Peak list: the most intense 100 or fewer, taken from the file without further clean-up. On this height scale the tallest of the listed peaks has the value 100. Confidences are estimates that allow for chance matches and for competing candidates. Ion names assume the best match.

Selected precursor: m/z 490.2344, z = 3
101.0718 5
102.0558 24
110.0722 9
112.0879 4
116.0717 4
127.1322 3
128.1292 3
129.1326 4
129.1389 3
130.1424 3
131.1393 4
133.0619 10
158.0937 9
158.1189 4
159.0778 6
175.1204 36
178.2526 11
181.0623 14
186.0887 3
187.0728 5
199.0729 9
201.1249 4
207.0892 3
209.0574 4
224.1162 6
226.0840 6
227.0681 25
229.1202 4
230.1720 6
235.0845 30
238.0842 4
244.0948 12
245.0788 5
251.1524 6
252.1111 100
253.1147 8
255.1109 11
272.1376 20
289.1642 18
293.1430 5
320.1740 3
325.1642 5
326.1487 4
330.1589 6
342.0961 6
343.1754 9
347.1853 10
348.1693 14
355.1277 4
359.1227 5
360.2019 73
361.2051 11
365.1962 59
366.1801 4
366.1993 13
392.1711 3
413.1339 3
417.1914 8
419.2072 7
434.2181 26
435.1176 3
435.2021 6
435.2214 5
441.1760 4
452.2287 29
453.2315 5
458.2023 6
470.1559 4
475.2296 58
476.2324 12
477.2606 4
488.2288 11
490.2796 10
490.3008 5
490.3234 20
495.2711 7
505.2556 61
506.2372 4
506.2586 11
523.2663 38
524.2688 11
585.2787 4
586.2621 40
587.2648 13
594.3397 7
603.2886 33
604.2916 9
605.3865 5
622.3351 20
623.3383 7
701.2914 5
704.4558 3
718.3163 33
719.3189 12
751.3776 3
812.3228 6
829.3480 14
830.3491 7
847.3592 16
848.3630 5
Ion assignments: 101.0718 imm(Q); 102.0558 imm(E); 110.0722 imm(H); 112.0879 imm(R-NH3); 127.1322 reporter ion; 128.1292 reporter ion; 129.1326 reporter ion; 129.1389 reporter ion; 130.1424 reporter ion; 131.1393 reporter ion; 158.0937 y1-NH3; 159.0778 internal SA; 175.1204 y1; 186.0887 internal AN; 187.0728 internal DA; 201.1249 internal LS; 224.1162 a2; 227.0681 internal ED-H2O; 229.1202 internal VE; 235.0845 b2-NH3; 244.0948 internal DQ; 245.0788 internal ED; 251.1524 internal HL; 252.1111 b2; 253.1147 b2 M+1; 272.1376 y2-NH3; 289.1642 y2; 293.1430 y5-H2O 2+; 343.1754 y3-NH3; 347.1853 b3-H2O; 348.1693 b3-NH3; 359.1227 internal DQD; 360.2019 y3; 361.2051 y3 M+1; 365.1962 b3; 366.1993 b3 M+1; 434.2181 b4-H2O; 435.2021 b4-NH3; 435.2214 b4-H2O M+1; 452.2287 b4; 453.2315 b4 M+1; 458.2023 y4-NH3; 475.2296 y4; 476.2324 y4 M+1; 495.2711 a5; 505.2556 b5-H2O; 506.2372 b5-NH3; 506.2586 b5-H2O M+1; 523.2663 b5; 524.2688 b5 M+1; 585.2787 y5-H2O; 586.2621 y5-NH3; 587.2648 y5-NH3 M+1; 594.3397 a6; 603.2886 y5; 604.2916 y5 M+1; 622.3351 b6; 623.3383 b6 M+1; 701.2914 y6-NH3; 718.3163 y6; 719.3189 y6 M+1; 751.3776 b7; 829.3480 y7-H2O; 830.3491 y7-H2O M+1; 847.3592 y7; 848.3630 y7 M+1
Possible peptides:
1) NHLSAVEDQDANR | 0.99
Modified residues: none
Molecular formula: C58H93N21O24
Mass error: +7.6 ppm
Bonds covered: 11 of 12
Organism: Desulfitobacterium hafniense
Measured neutral mass: 1467.681 Da

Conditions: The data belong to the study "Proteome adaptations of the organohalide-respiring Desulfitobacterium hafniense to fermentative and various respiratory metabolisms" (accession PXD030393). Derived from Desulfitobacterium hafniense DCB-2. The sample: strain: DCB-2; material: cells; extract: OFF-Gel peptide fraction; fraction: 01. Digestion was done with trypsin. Data were collected with HCD fragmentation on Orbitrap Fusion Lumos.